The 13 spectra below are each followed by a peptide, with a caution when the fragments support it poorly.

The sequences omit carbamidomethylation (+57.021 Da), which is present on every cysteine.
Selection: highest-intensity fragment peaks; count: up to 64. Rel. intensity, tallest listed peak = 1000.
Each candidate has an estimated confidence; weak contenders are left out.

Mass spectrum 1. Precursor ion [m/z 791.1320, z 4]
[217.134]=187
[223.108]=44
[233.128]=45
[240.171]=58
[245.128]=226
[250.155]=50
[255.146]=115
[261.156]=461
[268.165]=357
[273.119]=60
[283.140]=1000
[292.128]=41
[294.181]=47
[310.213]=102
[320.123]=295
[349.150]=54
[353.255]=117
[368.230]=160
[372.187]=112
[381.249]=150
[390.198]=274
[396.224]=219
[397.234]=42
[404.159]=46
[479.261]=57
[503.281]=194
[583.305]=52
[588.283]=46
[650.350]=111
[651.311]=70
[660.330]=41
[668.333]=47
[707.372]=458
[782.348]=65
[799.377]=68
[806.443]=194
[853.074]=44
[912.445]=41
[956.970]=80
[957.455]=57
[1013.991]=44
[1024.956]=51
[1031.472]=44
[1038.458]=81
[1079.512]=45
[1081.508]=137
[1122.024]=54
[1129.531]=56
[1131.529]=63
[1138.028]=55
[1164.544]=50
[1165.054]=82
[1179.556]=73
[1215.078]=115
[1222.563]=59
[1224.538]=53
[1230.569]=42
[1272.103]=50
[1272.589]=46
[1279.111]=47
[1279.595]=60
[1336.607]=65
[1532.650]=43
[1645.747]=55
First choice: unknown
Precursor neutral mass: 3160.499 Da

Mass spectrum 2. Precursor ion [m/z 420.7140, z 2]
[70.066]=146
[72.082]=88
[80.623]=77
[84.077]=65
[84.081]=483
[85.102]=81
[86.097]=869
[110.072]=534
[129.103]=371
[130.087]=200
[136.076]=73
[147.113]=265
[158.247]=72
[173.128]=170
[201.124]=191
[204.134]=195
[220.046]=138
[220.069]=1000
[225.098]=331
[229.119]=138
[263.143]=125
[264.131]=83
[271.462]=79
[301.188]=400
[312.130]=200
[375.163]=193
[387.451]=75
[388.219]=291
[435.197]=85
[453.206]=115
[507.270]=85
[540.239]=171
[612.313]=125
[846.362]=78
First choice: (+27.99)-SLSHSPGK
Match confidence: 75%
Lower-ranked matches: S(+27.99)LSHSPGK (confidence 15%)
Precursor neutral mass: 839.413 Da
What each peak is (top candidate): immonium L/I (86.097), immonium H (110.072), immonium K-NH3 (84.081), y3 (301.188), y1-H2O (129.103), int. SH (225.098), y4 (388.219), y1 (147.113), int. SHS (312.130), y1-NH3 (130.087), y2 (204.134), a2 (201.124), b5 (540.239), immonium P (70.066), b2 (229.119), y6 (612.313), y5++ (263.143), b4 (453.206), y5-H2O (507.270), b4-H2O (435.197)

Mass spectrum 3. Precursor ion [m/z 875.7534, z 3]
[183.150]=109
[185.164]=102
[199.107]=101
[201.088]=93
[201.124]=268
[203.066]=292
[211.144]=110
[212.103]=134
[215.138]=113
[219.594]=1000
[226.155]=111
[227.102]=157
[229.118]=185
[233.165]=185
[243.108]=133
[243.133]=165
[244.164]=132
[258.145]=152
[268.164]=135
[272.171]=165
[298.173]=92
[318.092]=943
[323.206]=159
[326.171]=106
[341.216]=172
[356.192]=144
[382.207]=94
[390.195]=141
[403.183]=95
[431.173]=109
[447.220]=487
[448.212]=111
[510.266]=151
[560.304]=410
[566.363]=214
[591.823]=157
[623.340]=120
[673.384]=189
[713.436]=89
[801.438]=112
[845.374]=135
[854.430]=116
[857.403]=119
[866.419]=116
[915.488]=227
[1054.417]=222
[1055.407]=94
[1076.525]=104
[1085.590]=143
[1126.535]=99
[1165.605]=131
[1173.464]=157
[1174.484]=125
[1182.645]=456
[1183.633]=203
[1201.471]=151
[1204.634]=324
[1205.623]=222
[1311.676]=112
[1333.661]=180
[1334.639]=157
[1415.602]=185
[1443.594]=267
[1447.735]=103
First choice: no peptide assigned
Precursor neutral mass: 2624.238 Da

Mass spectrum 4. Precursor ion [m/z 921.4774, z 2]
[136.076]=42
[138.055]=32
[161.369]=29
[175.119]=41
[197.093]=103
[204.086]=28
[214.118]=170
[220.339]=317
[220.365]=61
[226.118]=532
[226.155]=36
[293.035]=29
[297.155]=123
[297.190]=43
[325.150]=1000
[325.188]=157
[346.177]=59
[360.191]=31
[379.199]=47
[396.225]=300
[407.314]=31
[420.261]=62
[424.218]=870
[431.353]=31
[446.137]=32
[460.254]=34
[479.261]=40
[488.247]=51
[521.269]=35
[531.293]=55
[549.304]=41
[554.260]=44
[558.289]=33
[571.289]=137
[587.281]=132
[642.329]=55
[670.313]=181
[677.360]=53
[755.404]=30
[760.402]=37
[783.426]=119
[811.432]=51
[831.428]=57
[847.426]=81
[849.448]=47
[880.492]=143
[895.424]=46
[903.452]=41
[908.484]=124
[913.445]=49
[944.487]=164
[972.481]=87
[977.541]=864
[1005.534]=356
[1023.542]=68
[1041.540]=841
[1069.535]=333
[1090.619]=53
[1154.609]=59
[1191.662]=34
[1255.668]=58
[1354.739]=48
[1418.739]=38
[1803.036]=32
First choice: (+27.99)-APQVYTIPPPKEQM(+15.99)AK
Match confidence: 90%
Formula: C83H132N20O25S
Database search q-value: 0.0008
Precursor neutral mass: 1840.940 Da
Order not shown by the fragments: A1-P2, P10-K16
What each peak is: b3 (325.150), b4 (424.218), y9-CH4SO (977.541), y9 (1041.540), int. PQ (226.118), a4 (396.225), b6-H2O (670.313), y8 (944.487), int. PQV (325.188), y8-CH4SO (880.492), b5 (587.281), a3 (297.155), b2 (197.093), y7 (847.426), y9-H2O (1023.542), int. PPPK (420.261), y10 (1154.609), y11 (1255.668), y10-CH4SO (1090.619), int. PPPKEQ (677.360), int. PQVY (488.247), y12-CH4SO (1354.739), immonium Y (136.076), int. PPPKE (549.304), y12 (1418.739), int. PK (226.155), y9++ (521.269), y5-CH4SO (558.289)

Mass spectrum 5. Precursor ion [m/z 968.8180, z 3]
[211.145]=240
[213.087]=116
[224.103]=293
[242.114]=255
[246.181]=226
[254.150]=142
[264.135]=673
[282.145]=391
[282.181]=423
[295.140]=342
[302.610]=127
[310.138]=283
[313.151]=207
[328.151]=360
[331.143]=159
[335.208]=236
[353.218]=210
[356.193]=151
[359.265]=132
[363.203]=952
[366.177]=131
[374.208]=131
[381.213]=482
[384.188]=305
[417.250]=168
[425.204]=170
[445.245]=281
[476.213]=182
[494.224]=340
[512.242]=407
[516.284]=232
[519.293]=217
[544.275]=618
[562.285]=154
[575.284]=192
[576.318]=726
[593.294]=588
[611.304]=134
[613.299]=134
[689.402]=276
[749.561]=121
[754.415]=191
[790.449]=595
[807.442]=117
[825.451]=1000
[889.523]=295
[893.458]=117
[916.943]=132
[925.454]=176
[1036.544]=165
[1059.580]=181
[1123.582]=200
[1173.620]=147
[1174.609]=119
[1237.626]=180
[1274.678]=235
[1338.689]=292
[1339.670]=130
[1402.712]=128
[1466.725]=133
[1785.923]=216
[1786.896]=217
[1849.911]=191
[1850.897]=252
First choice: (+27.99)-TTPPSVYPLAPGSAAQTNSM(+15.99)VTLGCLVK
Match confidence: 90%
Formula: C126H206N32O42S2
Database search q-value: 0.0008
Precursor neutral mass: 2903.432 Da
Order not shown by the fragments: T1-P3, Y7-A10, P11-A15, V27-K28
What each peak is: y5 (576.318), int. PPS-H2O (264.135), int. PPSVY (544.275), y7 (790.449), b6-H2O (593.294), int. PPSV (381.213), int. PLA (282.181), b5 (512.242), int. PPS (282.145), b3 (328.151), b5-H2O (494.224), int. PGSAA (384.188), y8 (889.523), int. PGS-H2O (224.103), y12 (1338.689), b3-H2O (310.138), int. YPLA (445.245), y6 (689.402), int. PGS (242.114), b19-H2O (1850.897), y12-CH4SO (1274.678), y2 (246.181), y4 (519.293), y18-CH4SO (1785.923), int. APGS (313.151), y10 (1123.582), y18 (1849.911), y10-CH4SO (1059.580), y11 (1237.626), y18++ (925.454), b4 (425.204), y9 (1036.544), int. LGC (331.143), b6 (611.304), y13 (1466.725), y3 (359.265), y18-NH3++ (916.943), int. YPL (374.208), y18-CH4SO++ (893.458), b2-H2O (213.087)

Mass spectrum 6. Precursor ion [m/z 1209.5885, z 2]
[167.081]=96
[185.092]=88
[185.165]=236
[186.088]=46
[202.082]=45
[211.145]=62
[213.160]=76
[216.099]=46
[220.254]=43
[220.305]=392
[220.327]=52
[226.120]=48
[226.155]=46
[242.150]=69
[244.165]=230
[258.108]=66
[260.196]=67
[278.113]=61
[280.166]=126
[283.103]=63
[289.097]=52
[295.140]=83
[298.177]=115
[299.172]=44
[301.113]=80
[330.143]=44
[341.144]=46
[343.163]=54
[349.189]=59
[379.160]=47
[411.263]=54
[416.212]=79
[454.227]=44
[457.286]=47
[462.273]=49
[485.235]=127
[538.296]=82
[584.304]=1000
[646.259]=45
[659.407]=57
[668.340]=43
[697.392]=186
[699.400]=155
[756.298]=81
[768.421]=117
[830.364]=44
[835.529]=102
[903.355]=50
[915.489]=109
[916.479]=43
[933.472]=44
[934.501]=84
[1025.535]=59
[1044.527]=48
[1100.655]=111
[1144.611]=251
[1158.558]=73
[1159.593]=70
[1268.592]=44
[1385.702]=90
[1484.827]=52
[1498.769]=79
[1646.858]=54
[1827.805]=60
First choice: ALDNACGAFININEFALPAGS(+27.99)PK
Match confidence: 85%
Formula: C107H164N28O34S
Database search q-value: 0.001
Species: Saccharomyces cerevisiae
Precursor neutral mass: 2417.162 Da
Order not shown by the fragments: A1-A5, C6-F9, N11-I12, P18-A19, G20-S21, P22-K23
What each peak is: y6 (584.304), y2 (244.165), y7 (697.392), b5 (485.235), y8 (768.421), y9 (915.489), y13 (1385.702), b8-NH3 (756.298), int. DNA (301.113), y4 (416.212), y14 (1498.769), y11 (1158.558), int. ACG (289.097), b9-NH3 (903.355), y10 (1044.527), int. PAG (226.120), int. PAGS(+27.99) (341.144), y2-H2O (226.155)

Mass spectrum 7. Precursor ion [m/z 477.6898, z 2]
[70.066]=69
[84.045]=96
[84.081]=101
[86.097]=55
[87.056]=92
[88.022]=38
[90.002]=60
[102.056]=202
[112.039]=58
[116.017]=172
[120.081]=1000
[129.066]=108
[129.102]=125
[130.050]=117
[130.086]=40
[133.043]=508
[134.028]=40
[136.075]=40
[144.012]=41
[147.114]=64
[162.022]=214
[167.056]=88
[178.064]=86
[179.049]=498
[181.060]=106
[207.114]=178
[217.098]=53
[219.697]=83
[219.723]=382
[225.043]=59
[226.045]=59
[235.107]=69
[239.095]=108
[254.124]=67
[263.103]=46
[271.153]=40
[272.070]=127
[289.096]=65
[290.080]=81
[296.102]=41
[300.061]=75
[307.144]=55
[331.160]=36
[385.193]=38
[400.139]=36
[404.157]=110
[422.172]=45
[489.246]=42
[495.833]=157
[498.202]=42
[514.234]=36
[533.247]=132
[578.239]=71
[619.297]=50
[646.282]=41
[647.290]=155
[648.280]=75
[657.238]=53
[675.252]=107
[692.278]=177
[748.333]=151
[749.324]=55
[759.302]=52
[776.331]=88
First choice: (+27.99)-SFNRNEC
Match confidence: 60%
Lower-ranked matches: S(+27.99)FNRNEC (confidence 30%)
Precursor neutral mass: 953.365 Da
What each peak is (top candidate): immonium F (120.081), immonium C(cam) (133.043), y1 (179.049), immonium E (102.056), y5 (692.278), b5 (647.290), a6 (748.333), b4 (533.247), y5-NH3 (675.252), immonium E-H2O (84.045), immonium N (87.056), b6 (776.331), y2-H2O (290.080), y4 (578.239), a2 (235.107), b6-NH3 (759.302), a5 (619.297), b2 (263.103), int. NRN (385.193), int. NRNE (514.234)

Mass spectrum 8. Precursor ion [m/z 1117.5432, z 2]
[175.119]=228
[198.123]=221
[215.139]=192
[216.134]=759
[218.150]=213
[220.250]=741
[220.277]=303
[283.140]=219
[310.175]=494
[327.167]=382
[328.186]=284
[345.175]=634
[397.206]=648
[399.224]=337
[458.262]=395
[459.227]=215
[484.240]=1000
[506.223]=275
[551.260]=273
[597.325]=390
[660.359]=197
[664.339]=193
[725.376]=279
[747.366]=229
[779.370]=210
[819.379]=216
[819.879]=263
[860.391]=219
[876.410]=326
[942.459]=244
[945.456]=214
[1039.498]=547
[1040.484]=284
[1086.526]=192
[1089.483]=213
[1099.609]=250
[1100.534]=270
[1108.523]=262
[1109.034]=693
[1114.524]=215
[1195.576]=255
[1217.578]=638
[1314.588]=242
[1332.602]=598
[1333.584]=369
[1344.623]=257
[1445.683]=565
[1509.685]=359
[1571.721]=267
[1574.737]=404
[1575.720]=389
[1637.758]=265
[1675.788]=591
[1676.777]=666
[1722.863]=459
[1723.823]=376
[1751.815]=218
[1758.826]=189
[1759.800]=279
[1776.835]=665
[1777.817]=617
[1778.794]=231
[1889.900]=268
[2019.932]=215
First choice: SKELTTEIDNNIEQISSYK, carrying a sodium ion in place of a proton (+21.982 Da) at an undetermined site
Match confidence: 90%
Species: Homo sapiens
Precursor neutral mass: 2233.072 Da
What each peak is: y4 (484.240), b2 (216.134), precursor-NH3++ (1109.034), y14 13C (1676.777), y15 (1776.835), y3 (397.206), b3 (345.175), y11 (1332.602), y14 (1675.788), y12 (1445.683), b9 (1039.498), y2 (310.175), y13 (1574.737), b4 (458.262), y5 (597.325), b3-H2O (327.167), b13 (1509.685), y6 (725.376), y15-NH3 (1759.800), y16 (1889.900), b14 (1637.758), b14++ 13C (819.879), precursor-H2O++ (1108.523), y10 (1195.576), y11-H2O (1314.588), b2-H2O (198.123), b14++ (819.379), y16++ (945.456), y13-NH3++ (779.370), b6 (660.359), int. LT (215.139), y15-H2O (1758.826)

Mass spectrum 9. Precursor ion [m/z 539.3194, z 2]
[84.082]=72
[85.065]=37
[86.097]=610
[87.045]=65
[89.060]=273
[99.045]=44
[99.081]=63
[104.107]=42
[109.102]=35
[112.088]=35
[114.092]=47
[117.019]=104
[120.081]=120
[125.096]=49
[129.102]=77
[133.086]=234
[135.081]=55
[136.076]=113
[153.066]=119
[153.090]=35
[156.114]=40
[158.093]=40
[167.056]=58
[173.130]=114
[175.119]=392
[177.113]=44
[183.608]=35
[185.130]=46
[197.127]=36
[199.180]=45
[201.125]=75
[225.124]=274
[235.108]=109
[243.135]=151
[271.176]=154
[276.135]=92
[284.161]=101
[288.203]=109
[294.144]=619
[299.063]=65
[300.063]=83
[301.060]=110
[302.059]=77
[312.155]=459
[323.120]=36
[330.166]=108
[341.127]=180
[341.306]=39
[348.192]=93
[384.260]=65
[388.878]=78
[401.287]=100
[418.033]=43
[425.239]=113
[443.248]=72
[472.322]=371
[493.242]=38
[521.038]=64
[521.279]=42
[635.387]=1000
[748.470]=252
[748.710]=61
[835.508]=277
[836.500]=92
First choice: (+27.99)-ITSLYALIR
Match confidence: 85%
Lower-ranked matches: IT(+27.99)SLYALIR (confidence 5%)
Formula: C50H84N12O14
Species: Saccharomyces cerevisiae
Precursor neutral mass: 1076.624 Da
Order not shown by the fragments: I1-T2
What each peak is (top candidate): y5 (635.387), immonium L/I (86.097), b3-H2O (312.155), y1 (175.119), y4 (472.322), y7 (835.508), b2-H2O (225.124), y6 (748.470), y2-NH3 (271.176), b2 (243.135), int. SL-CO (173.130), immonium Y (136.076), b4-H2O (425.239), y2 (288.203), int. YA (235.108), b3 (330.166), y3 (401.287), int. LYA (348.192), int. SL (201.125), b4 (443.248), y3-NH3 (384.260), a1 (114.092), int. AL (185.130), y1-NH3 (158.093), immonium R-NH3 (112.088)

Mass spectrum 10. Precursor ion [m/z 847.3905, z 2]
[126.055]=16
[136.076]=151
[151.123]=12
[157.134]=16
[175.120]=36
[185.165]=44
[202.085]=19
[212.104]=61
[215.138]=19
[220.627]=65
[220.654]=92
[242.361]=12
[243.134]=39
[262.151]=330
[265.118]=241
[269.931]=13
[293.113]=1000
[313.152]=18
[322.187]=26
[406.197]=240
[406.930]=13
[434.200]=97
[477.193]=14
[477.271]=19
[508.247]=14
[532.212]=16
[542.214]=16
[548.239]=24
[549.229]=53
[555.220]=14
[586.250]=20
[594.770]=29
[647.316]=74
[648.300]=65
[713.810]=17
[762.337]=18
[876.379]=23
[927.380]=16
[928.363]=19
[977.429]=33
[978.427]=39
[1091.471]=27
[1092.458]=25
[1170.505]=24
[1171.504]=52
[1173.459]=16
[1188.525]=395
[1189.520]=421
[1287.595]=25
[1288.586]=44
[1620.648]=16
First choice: YEIVPNTNDVNGDSR selected as M+1
Match confidence: 80%
Precursor neutral mass: 1692.766 Da (M+1 peak)
What each peak is: b2 (293.113), y11 13C (1189.520), y11 (1188.525), y2 (262.151), a2 (265.118), b3 (406.197), immonium Y (136.076), y4 (434.200), y6 (647.316), int. PN (212.104), y11-NH3 (1171.504), y9 13C (978.427), int. EI (243.134), y1 (175.120), y9 (977.429), y11++ (594.770), y10 (1091.471), y12 (1287.595), y5 (548.239), y11-H2O (1170.505), y8 (876.379), y11-NH3++ (586.250), int. EI-CO (215.138), y7 (762.337), int. PNT (313.152)

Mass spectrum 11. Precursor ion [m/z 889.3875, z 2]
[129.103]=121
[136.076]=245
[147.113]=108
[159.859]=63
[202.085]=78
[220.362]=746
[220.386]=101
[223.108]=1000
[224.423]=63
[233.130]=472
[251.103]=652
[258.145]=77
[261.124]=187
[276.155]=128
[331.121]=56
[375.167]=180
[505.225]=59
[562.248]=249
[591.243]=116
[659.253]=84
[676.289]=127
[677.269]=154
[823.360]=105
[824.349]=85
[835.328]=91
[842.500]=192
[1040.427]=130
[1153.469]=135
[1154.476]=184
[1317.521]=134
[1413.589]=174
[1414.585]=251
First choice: SYIPYNSEFN(+0.98)GNDEK
Match confidence: 60%
Precursor neutral mass: 1776.760 Da
What each peak is: a2 (223.108), b2 (251.103), int. PY-CO (233.130), y12 (1414.585), y5 (562.248), immonium Y (136.076), int. PY (261.124), y10 (1154.476), int. PYN (375.167), y6 (677.269), y11 (1317.521), y9 (1040.427), y2 (276.155), y1-H2O (129.103), int. PYNSE (591.243), y1 (147.113), y7 (824.349), y11++ (659.253), y2-H2O (258.145), y4 (505.225)

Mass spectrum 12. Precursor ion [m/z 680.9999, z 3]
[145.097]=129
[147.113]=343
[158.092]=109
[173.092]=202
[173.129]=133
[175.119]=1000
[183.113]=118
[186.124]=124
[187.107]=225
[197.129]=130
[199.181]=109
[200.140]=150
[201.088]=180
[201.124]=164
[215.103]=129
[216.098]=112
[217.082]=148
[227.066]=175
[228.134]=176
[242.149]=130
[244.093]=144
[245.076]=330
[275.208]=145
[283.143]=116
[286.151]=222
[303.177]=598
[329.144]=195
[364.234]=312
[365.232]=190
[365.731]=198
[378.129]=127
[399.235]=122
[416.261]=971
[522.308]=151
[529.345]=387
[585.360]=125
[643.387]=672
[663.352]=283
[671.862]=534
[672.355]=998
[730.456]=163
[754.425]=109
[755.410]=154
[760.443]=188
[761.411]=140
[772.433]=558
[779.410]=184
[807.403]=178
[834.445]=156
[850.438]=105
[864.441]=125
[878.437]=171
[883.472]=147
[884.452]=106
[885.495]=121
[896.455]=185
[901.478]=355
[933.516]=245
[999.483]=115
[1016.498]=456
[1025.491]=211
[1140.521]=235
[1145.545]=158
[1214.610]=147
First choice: LIHGTS(+27.99)TSAEDEENIIQR
Match confidence: 30%
Lower-ranked matches: LIHGTSTS(+27.99)AEDEENIIQR (confidence 30%); LIHGTST(+27.99)SAEDEENIIQR (confidence 25%); LIHGT(+27.99)STSAEDEENIIQR (confidence 5%)
Species: Saccharomyces cerevisiae
Precursor neutral mass: 2039.978 Da
What each peak is (top candidate): y1 (175.119), y3 (416.261), y5 (643.387), y2 (303.177), y6 (772.433), y8 (1016.498), y4 (529.345), y7 (901.478), int. ED (245.076), b3 (364.234), b11 (1140.521), y2-NH3 (286.151), b10 (1025.491), int. AE-CO (173.092), b9 (896.455), int. AE (201.088), b8-H2O (807.403), int. NI (228.134), int. ED-H2O (227.066), b9-H2O (878.437), y9 (1145.545), y6-NH3 (755.410), b5 (522.308), int. NI-CO (200.140), int. TS(+27.99) (217.082), y7-H2O (883.472), int. EN (244.093), int. IQ (242.149), y3-NH3 (399.235), y8-NH3 (999.483), int. EN-CO (216.098), y6-H2O (754.425), a2 (199.181), y1-NH3 (158.092), y7-NH3 (884.452)

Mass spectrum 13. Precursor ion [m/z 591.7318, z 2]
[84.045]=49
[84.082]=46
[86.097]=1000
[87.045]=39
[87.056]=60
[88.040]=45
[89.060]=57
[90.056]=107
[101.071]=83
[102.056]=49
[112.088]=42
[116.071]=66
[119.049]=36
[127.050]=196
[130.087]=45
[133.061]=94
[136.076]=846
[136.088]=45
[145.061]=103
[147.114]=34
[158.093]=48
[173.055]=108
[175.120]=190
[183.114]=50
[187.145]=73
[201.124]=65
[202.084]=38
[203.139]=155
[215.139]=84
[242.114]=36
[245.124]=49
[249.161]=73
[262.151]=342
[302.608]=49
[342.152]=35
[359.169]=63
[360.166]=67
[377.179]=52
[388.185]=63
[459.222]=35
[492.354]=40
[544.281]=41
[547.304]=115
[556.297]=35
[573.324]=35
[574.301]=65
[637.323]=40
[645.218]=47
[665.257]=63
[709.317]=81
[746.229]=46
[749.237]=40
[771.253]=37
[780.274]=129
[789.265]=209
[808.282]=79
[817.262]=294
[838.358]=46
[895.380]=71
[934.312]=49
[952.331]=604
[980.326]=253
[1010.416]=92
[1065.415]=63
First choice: GDDGESYAYLA and a sodium ion in place of a proton (+21.982 Da), position not fixed by the fragments
Match confidence: 90%
Species: Saccharomyces cerevisiae
Precursor neutral mass: 1181.449 Da
What each peak is: immonium L/I (86.097), immonium Y (136.076), a9 (952.331), b8 (817.262), b9 (980.326), a8 (789.265), y2 (203.139), b2 (173.055), y1 (90.056), a2 (145.061), y9 (1010.416), y8 (895.380), y7 (838.358), b7 (746.229), immonium D (88.040)

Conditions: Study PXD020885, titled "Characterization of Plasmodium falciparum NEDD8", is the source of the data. The sample comes from Saccharomyces cerevisiae. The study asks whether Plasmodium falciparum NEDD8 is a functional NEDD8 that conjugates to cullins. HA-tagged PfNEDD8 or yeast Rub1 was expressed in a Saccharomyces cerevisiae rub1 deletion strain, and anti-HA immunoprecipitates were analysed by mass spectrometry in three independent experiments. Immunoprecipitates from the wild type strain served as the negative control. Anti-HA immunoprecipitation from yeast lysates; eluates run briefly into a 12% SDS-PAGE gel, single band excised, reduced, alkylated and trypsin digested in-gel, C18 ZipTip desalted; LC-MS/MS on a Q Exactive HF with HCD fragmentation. Digestion enzyme: trypsin. Fragmentation: HCD; instrument: Q Exactive HF.